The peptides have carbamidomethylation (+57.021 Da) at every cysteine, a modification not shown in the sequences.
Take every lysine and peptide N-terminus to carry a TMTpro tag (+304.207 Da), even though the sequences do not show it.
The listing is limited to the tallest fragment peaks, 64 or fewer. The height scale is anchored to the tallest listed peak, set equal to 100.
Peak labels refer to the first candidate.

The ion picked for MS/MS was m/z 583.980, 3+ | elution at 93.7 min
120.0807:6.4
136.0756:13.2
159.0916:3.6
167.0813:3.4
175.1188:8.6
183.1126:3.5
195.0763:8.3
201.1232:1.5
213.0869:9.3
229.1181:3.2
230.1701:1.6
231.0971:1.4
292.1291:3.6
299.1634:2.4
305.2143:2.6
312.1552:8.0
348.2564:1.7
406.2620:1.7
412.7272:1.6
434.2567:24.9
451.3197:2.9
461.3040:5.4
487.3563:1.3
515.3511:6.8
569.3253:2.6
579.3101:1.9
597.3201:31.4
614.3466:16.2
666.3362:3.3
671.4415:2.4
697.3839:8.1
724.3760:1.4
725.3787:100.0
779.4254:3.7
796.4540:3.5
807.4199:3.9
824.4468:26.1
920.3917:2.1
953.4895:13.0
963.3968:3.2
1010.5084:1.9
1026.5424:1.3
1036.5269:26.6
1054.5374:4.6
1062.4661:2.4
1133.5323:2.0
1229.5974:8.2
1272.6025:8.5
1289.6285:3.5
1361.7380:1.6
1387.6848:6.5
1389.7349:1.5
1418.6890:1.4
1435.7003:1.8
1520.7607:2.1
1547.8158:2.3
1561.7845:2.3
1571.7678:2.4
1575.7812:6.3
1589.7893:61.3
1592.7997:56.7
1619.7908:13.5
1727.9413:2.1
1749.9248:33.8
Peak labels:
* 1749.9248 = precursor
* 136.0756 = imm(Y)
* 175.1188 = y1
* 1272.6025 = y10-NH3
* 120.0807 = imm(F)
* 461.3040 = b2
* 159.0916 = imm(W)
* 1289.6285 = y10
* 666.3362 = y5
* 963.3968 = y7-NH3
* 305.2143 = intact tag
* 671.4415 = b4
* 1062.4661 = y8-NH3
* 1361.7380 = a10
* 1389.7349 = b10
Call: GVPLVYEAFSWR + a sodium ion in place of a proton (+21.982 Da) (site open) (weak)
Neutral mass: 1748.918 Da

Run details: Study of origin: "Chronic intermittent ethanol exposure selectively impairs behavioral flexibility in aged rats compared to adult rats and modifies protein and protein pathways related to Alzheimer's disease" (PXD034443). The sample material stems from Rattus norvegicus. The sample: material: hippocampus; time: aged (70 weeks old at start); tmt mix: ethanol gavage and water gavage rats; fraction: 16. Proteolysis: trypsin. The mass spectrometer used for acquisition was Q Exactive HF.